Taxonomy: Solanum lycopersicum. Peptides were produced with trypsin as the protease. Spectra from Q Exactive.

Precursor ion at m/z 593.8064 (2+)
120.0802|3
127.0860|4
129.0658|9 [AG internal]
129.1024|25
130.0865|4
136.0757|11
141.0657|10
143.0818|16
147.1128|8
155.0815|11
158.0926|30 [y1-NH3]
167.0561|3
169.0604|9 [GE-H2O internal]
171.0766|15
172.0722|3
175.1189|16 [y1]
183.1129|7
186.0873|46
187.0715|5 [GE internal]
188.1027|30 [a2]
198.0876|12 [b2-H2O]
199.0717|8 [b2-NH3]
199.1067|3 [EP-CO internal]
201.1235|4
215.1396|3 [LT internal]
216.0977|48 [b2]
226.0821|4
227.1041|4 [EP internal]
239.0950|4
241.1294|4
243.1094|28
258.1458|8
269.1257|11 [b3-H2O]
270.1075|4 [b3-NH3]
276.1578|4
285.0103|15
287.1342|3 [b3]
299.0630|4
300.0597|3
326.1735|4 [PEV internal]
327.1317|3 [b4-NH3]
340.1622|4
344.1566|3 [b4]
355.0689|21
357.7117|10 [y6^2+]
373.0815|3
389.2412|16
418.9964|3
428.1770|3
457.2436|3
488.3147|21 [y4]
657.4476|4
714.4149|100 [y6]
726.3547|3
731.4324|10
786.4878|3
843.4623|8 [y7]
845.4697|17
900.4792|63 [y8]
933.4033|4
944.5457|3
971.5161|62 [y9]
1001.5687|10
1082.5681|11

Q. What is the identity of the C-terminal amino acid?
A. Arginine, written R.

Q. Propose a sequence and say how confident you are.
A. NTAGEPEVLTR
Probability correct: 0.99
Next best: none

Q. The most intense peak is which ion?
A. The signal at m/z 714.4149 is annotated y6: the last 6 residues (PEVLTR), charge 1+.

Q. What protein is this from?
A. Plastid lipid-associated protein/fibrillin conserved domain-containing protein (LOC101263678, A0A3Q7FKZ2), residues 270 to 280.

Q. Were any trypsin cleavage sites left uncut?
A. Count: 0.

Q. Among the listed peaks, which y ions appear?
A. y1, y4, y6, y7, y8 and y9.